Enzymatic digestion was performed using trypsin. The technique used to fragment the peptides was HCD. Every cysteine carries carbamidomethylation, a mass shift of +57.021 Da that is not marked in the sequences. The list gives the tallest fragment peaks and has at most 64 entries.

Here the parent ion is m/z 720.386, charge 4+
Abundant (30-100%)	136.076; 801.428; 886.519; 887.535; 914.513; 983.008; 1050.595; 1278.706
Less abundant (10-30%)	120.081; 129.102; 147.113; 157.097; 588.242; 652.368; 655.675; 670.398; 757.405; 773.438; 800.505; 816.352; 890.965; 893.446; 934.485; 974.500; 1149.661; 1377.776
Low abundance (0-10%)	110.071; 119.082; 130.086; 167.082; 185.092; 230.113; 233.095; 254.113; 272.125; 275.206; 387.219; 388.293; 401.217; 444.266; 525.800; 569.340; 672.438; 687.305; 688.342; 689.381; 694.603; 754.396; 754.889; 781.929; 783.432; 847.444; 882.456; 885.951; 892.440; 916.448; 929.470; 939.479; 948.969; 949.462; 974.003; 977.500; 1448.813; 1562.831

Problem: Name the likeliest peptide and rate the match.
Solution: ADRIITMLPSSMNAVEVYSGANGILKK (prob. 0.99)

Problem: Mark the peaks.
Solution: 129.102 = y1-18, 130.086 = y1-17, 136.076 = immonium Y, 147.113 = y1, 157.097 = int PS-28, 167.082 = int PS-18, 185.092 = int PS, 233.095 = int TM, 254.113 = int PSS-18, 272.125 = int PSS, 275.206 = y2, 388.293 = y3, 401.217 = b7^2+, 444.266 = y9^2+, 525.800 = y10^2+, 569.340 = b5, 588.242 = int PSSMNA, 652.368 = b6-18, 655.675 = y19^3+, 672.438 = y6, 689.381 = y13^2+, 773.438 = a7, 781.929 = y15^2+, 800.505 = y8, 801.428 = b7, 847.444 = y16^2+, 882.456 = y17-17^2+, 886.519 = a8, 887.535 = y9, 890.965 = y17^2+, 914.513 = b8, 934.485 = y18^2+, 974.003 = y19-18^2+, 974.500 = y19-17^2+, 983.008 = y19^2+, 1050.595 = y10, 1149.661 = y11, 1278.706 = y12, 1377.776 = y13, 1448.813 = y14

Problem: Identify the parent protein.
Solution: 3-hydroxyisobutyrate dehydrogenase, mitochondrial (Hibadh, Q99L13, Mus musculus), residues 95 to 121.